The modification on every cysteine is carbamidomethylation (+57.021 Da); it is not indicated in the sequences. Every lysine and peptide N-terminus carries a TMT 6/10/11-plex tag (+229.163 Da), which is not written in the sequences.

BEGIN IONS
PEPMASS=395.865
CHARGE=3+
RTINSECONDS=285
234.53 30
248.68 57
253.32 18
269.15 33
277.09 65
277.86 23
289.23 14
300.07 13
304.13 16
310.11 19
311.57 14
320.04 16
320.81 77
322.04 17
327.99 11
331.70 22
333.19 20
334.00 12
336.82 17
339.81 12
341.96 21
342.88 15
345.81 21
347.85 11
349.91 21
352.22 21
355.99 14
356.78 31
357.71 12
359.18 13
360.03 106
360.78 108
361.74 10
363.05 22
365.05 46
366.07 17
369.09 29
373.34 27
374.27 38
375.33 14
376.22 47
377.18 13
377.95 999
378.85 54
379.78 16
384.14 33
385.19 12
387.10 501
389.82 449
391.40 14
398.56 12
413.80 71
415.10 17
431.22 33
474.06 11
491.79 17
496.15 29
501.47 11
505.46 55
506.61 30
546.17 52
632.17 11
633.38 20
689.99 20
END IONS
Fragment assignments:
ion	m/z
y3 +GQR	360.03
y4 +A	431.22
y5 +D	546.17
y7 2+ +GS	345.81
b2 +EH	496.15
b5 2+ +GSD	377.95
precursor-H2O 3+	389.82
Best match: EHGSDAGQR, 0.98
Modifications: only the fixed ones | Theoretical neutral mass: 1184.5737 Da | Share of listed intensity explained: 47% | Cleavages seen: 4 of 8 | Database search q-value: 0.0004 | Protein match: Protein HEG homolog 1 (Heg1, E9Q7X6) | Location: 518-526 | Taxon: Mus musculus | Precursor neutral mass: 1184.573 Da

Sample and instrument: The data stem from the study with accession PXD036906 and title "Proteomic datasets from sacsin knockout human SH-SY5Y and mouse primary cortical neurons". The sample analysed here came from Mus musculus. Proteins were subjected to digestion with trypsin. Fragmentation | CID. Fragments were measured at unit resolution, so match them within 0.5 m/z.